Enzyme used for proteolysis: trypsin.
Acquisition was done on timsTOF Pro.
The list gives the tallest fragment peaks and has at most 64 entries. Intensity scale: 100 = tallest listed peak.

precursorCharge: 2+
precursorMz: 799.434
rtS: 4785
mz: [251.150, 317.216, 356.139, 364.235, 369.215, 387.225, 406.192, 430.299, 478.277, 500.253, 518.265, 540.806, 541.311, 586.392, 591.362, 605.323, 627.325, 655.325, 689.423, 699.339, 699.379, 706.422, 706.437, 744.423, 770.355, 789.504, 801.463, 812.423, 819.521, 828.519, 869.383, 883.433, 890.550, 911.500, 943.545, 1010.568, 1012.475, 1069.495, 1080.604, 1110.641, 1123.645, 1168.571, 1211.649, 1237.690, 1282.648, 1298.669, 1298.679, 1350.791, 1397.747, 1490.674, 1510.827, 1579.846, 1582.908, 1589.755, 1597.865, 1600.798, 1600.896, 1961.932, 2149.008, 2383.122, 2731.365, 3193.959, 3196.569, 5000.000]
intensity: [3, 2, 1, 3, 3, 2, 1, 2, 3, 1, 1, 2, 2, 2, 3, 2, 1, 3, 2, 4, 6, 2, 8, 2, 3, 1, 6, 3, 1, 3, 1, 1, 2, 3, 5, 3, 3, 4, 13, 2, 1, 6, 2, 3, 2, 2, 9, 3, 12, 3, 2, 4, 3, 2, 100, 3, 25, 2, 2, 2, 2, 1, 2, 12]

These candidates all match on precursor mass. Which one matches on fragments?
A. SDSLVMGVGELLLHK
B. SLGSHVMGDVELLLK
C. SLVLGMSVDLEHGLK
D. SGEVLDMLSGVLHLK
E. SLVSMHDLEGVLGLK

SLVSMHDLEGVLGLK, option E.

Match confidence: high, 99%
Fragment ions: 317.216 is y3+; 430.299 is y4+; 586.392 is y6+; 828.519 is y8+; 943.545 is y9+; 1080.604 is y10+; 540.806 is y10++; 1211.649 is y11+; 1298.679 is y12+; 1397.747 is y13+; 699.379 is y13++; 1510.827 is y14+; 387.225 is b4+; 518.265 is b5+; 655.325 is b6+; 770.355 is b7+; 883.433 is b8+; 1012.475 is b9+; 1069.495 is b10+; 1168.571 is b11+; 369.215 is b4-H2O+; 500.253 is b5-H2O+; 627.325 is a6+; 1597.865 is p+; 356.139 is int SMH; 541.311 is y10++ isotope